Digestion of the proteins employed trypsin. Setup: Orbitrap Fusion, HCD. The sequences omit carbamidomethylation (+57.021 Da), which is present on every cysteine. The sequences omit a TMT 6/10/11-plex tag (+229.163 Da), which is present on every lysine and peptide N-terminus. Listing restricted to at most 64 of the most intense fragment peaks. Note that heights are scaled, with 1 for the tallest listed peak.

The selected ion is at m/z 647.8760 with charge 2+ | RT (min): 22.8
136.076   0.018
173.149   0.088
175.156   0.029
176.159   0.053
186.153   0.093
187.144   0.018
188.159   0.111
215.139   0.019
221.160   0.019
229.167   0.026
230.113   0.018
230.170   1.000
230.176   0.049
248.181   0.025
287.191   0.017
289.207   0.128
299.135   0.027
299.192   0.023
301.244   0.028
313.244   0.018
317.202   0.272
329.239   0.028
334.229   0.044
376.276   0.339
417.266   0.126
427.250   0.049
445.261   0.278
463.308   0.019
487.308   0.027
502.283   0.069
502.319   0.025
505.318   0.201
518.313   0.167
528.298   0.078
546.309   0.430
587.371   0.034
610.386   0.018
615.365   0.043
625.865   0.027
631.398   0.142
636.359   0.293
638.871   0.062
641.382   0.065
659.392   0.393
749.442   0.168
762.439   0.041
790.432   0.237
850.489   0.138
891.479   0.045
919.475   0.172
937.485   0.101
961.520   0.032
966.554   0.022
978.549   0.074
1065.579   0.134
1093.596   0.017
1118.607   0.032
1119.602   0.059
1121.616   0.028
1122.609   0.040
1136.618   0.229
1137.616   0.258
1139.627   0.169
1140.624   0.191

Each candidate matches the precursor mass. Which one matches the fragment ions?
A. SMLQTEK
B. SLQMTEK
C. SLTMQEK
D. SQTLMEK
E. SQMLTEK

Best fit: D
Match counts for b and y ions: 6 for A, 6 for B, 6 for C, 12 for D and 8 for E.

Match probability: 0.99
Identified fragments: 376.276 -> y1 | 505.318 -> y2 | 636.359 -> y3 | 749.442 -> y4 | 850.489 -> y5 | 978.549 -> y6 | 317.202 -> b1 | 445.261 -> b2 | 546.309 -> b3 | 659.392 -> b4 | 790.432 -> b5 | 919.475 -> b6 | 487.308 -> y2-H2O | 961.520 -> y6-NH3 | 427.250 -> b2-H2O | 528.298 -> b3-H2O | 641.382 -> b4-H2O | 289.207 -> a1 | 417.266 -> a2 | 518.313 -> a3 | 631.398 -> a4 | 762.439 -> a5 | 891.479 -> a6 | 638.871 -> prec-H2O²⁺ | 187.144 -> internal-TL-CO | 215.139 -> internal-TL | 230.113 -> internal-QT | 230.170 -> whole tag